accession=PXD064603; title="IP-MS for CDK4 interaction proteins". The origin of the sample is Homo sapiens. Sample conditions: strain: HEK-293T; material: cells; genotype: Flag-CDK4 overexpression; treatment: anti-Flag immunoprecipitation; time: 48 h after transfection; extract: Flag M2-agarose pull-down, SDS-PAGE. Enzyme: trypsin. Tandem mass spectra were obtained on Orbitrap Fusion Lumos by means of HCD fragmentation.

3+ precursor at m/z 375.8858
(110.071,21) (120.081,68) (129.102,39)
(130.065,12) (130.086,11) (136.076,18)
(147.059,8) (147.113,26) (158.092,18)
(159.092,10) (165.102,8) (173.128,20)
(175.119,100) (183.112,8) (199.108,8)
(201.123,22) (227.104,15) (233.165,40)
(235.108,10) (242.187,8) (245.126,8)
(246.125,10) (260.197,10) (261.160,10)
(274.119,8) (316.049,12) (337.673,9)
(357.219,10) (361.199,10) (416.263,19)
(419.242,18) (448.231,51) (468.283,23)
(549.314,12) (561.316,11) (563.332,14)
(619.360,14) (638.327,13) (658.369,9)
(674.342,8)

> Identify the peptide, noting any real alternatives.
KLPEPLSWR, probability 99%

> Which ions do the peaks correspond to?
m/z 175.119: y1
m/z 448.231: y3
m/z 468.283: b4
m/z 158.092: y1-NH3
m/z 561.316: y4
m/z 159.092: imm(W)
m/z 361.199: y2
m/z 658.369: y5
m/z 242.187: b2